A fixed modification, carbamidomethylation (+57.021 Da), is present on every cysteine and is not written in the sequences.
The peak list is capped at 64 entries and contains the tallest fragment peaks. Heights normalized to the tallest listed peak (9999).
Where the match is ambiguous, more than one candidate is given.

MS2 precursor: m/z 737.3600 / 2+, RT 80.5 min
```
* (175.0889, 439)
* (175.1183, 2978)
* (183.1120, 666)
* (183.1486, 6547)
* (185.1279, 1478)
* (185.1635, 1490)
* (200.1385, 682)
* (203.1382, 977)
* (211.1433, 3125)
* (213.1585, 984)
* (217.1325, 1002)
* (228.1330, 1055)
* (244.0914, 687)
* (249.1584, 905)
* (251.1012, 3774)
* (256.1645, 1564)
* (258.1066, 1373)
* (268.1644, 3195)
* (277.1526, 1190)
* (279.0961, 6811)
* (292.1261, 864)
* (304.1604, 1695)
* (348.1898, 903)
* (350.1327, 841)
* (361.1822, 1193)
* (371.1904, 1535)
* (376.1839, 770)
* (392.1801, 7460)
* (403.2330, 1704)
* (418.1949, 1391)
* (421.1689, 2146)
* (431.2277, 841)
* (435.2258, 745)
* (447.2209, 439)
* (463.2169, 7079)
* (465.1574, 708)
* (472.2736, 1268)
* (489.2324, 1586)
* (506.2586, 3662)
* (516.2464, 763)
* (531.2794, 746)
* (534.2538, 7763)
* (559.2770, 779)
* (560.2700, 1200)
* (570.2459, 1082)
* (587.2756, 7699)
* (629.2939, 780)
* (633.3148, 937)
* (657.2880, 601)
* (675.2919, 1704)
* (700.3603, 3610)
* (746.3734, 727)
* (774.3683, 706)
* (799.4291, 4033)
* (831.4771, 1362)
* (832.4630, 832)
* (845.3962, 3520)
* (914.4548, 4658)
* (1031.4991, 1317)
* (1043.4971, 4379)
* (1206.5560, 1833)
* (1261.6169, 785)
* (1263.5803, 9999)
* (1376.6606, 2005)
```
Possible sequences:
#1 PLGYEDVIPEADR, probable
Formula: C65H100N16O23
Monoisotopic mass: 1472.7147 Da
Mass error: -6.3 ppm
Share of listed intensity explained: 53%
Cleavages seen: 10 of 12
Observed mass: 1472.705 Da
Marked peaks:
175.12	y1+
361.18	y3+
587.28	y5+
700.36	y6+
799.43	y7+
914.45	y8+
1043.50	y9+
1206.56	y10+
1263.58	y11+
1376.66	y12+
211.14	b2+
268.16	b3+
431.23	b4+
560.27	b5+
675.29	b6+
774.37	b7+
570.25	y5-NH3+
657.29	b6-H2O+
183.15	a2+
403.23	a4+
746.37	a7+
185.16	int. VI-CO
213.16	int. VI
350.13	int. GYE
463.22	int. LGYE
465.16	int. GYED

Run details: organism=Homo sapiens. Experimental condition: material: monocyte culture supernatant (secretome); method: SDS-PAGE in-gel digest, nanoLC-MS/MS Q Exactive HCD, label-free. For these spectra the fragmentation method was HCD.